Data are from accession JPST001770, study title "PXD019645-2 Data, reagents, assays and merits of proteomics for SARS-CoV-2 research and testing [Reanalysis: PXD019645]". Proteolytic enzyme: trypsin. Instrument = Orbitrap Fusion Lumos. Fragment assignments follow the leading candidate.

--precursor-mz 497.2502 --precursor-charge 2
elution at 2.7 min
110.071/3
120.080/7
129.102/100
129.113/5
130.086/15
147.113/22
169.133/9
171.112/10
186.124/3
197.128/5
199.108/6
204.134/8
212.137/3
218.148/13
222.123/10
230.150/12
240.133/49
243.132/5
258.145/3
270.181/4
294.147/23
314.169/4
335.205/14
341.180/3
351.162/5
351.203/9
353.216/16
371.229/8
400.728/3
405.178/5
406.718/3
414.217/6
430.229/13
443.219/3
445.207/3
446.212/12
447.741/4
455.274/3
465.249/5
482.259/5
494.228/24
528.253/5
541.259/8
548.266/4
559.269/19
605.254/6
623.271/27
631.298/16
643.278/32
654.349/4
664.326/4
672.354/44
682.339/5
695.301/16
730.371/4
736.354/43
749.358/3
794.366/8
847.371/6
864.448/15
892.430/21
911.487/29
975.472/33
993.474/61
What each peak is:
y1 +K 147.113
y2 +M(+15.99) 294.147
y4 +AE 494.228
y5 +E 623.271
y6 +L 736.354
y7 +K 864.448
b2 +EK 258.145
b3 +L 371.229
y1-H2O 129.102
y1-NH3 130.086
y3-H2O 405.178
y4-CH4SO 430.229
y5-CH4SO 559.269
y5-H2O 605.254
y6-CH4SO 672.354
b2-H2O 240.133
b3-H2O 353.216
b4-H2O 482.259
b6-H2O 682.339
a2 230.150
p-CH4SO 2+ 465.249
int. LEA 314.169
Call: EKLEAEM(+15.99)K
Confidence: 0.99
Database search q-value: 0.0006; Stretches of unproven order: A5-E6